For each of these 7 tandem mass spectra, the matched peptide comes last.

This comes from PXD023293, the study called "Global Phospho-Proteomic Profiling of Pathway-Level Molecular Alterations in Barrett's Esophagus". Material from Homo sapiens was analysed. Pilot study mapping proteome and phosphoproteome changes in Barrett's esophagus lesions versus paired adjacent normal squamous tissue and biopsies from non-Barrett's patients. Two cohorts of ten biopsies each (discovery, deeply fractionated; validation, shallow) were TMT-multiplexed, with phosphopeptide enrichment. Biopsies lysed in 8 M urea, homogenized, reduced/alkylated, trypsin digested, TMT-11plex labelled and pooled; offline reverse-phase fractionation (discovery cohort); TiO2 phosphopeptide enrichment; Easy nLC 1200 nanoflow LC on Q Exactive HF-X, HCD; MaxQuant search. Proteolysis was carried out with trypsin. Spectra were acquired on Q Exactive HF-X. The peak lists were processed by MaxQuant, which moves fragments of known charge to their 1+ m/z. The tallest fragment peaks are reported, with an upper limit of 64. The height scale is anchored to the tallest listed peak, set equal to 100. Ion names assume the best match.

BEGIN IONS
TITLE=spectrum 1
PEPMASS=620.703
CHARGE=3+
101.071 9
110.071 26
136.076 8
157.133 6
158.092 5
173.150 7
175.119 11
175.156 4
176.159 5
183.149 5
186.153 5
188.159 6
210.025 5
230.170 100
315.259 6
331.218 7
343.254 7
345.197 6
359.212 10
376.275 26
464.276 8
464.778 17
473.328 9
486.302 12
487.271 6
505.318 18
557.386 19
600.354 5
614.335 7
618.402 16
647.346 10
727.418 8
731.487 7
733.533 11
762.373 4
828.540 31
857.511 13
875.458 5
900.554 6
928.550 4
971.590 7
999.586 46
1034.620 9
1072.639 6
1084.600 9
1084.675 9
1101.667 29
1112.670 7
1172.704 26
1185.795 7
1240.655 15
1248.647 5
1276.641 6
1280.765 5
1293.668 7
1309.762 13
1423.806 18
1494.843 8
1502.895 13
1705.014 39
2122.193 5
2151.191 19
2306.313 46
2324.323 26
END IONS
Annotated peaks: 230.170 [whole tag] | 175.119 [y1] | 359.212 [b1] | 1034.620 [y6] | 136.076 [immonium Y] | 727.418 [b5] | 614.335 [b4] | 331.218 [a1] | 158.092 [y1-NH3]
Match: (tmt)-EPGTLVYIEK(tmt)PR
Confidence: highly likely

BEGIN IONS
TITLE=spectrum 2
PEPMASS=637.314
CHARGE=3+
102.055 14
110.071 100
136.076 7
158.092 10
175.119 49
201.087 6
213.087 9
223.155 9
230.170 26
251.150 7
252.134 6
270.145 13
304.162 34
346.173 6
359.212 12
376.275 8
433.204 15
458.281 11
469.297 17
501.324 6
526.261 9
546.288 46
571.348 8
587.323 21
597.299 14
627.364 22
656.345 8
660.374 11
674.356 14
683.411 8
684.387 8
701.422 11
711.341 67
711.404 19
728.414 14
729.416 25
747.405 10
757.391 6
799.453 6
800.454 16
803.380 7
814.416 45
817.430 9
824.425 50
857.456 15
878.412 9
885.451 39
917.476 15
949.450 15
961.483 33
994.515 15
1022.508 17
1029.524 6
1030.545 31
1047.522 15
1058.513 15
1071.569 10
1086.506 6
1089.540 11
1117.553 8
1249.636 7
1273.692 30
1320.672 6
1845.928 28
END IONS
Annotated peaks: 110.071 [immonium H] | 711.341 [y6] | 824.425 [y7] | 175.119 [y1] | 814.416 [b6-CH4SO] | 885.451 [b7-CH4SO] | 961.483 [y8] | 230.170 [whole tag] | 587.323 [b3] | 1022.508 [b8-CH4SO] | 949.450 [b7] | 1058.513 [a8] | 597.299 [y5] | 102.055 [immonium E] | 674.356 [b4] | 359.212 [b1] | 1089.540 [y10] | 458.281 [b2] | 158.092 [y1-NH3] | 878.412 [b6] | 526.261 [y4] | 656.345 [b4-H2O] | 136.076 [immonium Y] | 1249.636 [b10-CH4SO] | 803.380 [b5-H2O] | 1086.506 [b8] | 757.391 [b5-CH4SO] | 346.173 [y3-NH3] | 1320.672 [b11-CH4SO]
Match: (tmt)-EVESM(ox)GAHLNAYSTR
Confidence: almost certain

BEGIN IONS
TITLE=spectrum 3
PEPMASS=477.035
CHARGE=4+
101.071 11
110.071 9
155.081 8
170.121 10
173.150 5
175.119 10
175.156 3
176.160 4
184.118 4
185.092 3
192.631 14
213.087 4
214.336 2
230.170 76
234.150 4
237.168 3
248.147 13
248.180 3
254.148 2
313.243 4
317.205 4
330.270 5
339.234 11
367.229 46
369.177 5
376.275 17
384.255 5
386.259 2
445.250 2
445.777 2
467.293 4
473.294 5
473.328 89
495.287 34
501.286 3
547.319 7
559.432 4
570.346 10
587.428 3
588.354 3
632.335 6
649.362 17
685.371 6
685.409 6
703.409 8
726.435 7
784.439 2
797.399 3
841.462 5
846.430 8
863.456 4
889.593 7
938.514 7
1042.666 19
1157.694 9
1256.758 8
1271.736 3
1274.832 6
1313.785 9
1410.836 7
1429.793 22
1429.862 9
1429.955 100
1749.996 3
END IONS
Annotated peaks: 473.328 [y2] | 230.170 [whole tag] | 367.229 [b1] | 495.287 [b2] | 1042.666 [y5] | 376.275 [y1] | 649.362 [b4] | 248.147 [b2(2+)] | 101.071 [immonium Q] | 339.234 [a1] | 570.346 [y3-H2O] | 1157.694 [y6] | 110.071 [immonium H] | 1313.785 [y8] | 155.081 [internal PG] | 846.430 [b6-NH3] | 1256.758 [y7] | 726.435 [internal PGVDK(tmt)] | 1410.836 [y9] | 685.371 [internal DK(tmt)PD] | 632.335 [b4-NH3] | 685.409 [y4] | 473.294 [internal DK(tmt)] | 369.177 [internal PGVD] | 184.118 [b1(2+)] | 863.456 [b6] | 213.087 [internal PD] | 467.293 [a2] | 185.092 [internal PD-CO] | 237.168 [y2(2+)] | 588.354 [y3] | 254.148 [internal PGV]
Match: (tmt)-HQPGVDK(tmt)PDPK(tmt)
Confidence: almost certain

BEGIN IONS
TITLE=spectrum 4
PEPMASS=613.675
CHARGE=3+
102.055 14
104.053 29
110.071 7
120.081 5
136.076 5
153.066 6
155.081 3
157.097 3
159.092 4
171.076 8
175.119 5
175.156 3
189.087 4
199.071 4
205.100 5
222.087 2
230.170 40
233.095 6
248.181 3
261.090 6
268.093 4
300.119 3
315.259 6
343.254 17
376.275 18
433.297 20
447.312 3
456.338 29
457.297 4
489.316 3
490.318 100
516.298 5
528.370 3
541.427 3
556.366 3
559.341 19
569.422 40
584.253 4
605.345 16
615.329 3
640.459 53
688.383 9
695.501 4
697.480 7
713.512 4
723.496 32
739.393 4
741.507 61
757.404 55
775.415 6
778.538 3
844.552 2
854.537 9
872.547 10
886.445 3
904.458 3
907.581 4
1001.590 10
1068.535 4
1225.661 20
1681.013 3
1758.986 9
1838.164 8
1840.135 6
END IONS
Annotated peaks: 490.318 [y3] | 741.507 [b5] | 640.459 [b4] | 230.170 [whole tag] | 569.422 [b3] | 723.496 [b5-H2O] | 104.053 [immonium M] | 456.338 [b2] | 433.297 [y2] | 376.275 [y1] | 343.254 [b1] | 102.055 [immonium E] | 1001.590 [b7] | 872.547 [b6] | 854.537 [b6-H2O] | 261.090 [internal ME] | 233.095 [internal TM] | 315.259 [a1] | 205.100 [internal TM-CO] | 713.512 [a5] | 541.427 [a3] | 844.552 [a6]
Match: (tmt)-LLLATMESM(ox)NGGK(tmt)
Confidence: almost certain

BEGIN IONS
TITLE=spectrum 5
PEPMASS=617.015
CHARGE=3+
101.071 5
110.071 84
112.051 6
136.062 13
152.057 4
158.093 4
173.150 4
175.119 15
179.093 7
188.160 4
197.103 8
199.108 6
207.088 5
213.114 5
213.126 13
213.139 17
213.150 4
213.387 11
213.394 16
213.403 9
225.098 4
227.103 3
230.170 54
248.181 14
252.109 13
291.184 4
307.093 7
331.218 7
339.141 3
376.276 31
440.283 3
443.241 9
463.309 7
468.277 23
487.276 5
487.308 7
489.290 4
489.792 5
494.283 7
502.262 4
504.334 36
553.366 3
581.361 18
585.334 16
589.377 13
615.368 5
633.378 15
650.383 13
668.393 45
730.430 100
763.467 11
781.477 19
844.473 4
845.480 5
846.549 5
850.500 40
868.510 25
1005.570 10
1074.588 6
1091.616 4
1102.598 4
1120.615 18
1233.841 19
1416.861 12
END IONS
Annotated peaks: 730.430 [y4] | 110.071 [immonium H] | 230.170 [whole tag] | 668.393 [b4] | 850.500 [b6-H2O] | 504.334 [y2] | 376.276 [y1] | 868.510 [b6] | 468.277 [b2] | 781.477 [b5] | 581.361 [b3] | 633.378 [y3] | 650.383 [b4-H2O] | 252.109 [internal HN] | 763.467 [b5-H2O] | 1005.570 [b7] | 197.103 [internal SH-CO] | 494.283 [b7-H2O(2+)] | 331.218 [b1] | 487.308 [y2-NH3] | 199.108 [internal PE-CO] | 207.088 [internal SH-H2O] | 101.071 [immonium Q] | 615.368 [y3-H2O] | 225.098 [internal SH] | 844.473 [y5] | 291.184 [b3(2+)] | 339.141 [internal SHN] | 440.283 [a2] | 227.103 [internal PE] | 553.366 [a3]
Match: (tmt)-THLSLSHNPEQK(tmt)
Confidence: almost certain

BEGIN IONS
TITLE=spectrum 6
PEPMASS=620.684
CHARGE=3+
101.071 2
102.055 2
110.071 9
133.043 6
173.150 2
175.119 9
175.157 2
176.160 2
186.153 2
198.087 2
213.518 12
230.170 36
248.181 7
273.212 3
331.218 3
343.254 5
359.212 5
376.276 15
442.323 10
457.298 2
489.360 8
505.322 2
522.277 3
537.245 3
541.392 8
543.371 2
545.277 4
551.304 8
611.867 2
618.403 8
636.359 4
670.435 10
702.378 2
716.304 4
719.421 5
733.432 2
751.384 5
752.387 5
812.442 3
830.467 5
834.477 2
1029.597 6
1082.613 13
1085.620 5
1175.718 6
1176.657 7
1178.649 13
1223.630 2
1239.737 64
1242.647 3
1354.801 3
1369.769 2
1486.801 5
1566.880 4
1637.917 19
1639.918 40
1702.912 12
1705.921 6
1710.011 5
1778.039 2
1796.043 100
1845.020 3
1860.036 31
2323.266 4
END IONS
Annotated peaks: 230.170 [whole tag] | 1860.036 [precursor] | 376.276 [y1] | 1178.649 [b6-CH4SO] | 618.403 [y3] | 359.212 [b1] | 1242.647 [b6] | 331.218 [a1] | 1354.801 [y7] | 102.055 [immonium E] | 505.322 [y2] | 834.477 [y5] | 733.432 [y4]
Match: (tmt)-EM(ox)YK(tmt)TDLEK(tmt)
Confidence: highly likely

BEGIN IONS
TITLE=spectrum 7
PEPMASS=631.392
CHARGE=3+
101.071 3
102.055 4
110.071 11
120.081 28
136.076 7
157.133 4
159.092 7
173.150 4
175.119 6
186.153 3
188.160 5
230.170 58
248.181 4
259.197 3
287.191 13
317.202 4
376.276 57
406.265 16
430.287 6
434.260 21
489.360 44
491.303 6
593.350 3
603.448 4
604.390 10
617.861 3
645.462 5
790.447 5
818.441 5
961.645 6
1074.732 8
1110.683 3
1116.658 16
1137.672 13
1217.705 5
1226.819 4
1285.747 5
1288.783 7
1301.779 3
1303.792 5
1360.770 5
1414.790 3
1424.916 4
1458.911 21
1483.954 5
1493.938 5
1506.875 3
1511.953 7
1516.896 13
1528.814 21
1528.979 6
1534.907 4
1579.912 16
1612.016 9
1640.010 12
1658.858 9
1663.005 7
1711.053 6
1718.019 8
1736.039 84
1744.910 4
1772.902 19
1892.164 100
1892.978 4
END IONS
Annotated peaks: 1892.164 [precursor] | 230.170 [whole tag] | 376.276 [y1] | 120.081 [immonium F] | 434.260 [b2] | 1458.911 [y8] | 406.265 [a2] | 1516.896 [b9] | 287.191 [b1] | 604.390 [y3] | 1074.732 [y5] | 159.092 [immonium W] | 1288.783 [b7] | 491.303 [y2] | 961.645 [y4] | 818.441 [b5] | 790.447 [a5] | 259.197 [a1]
Match: (tmt)-GFPTWLK(tmt)LDK(tmt)
Confidence: almost certain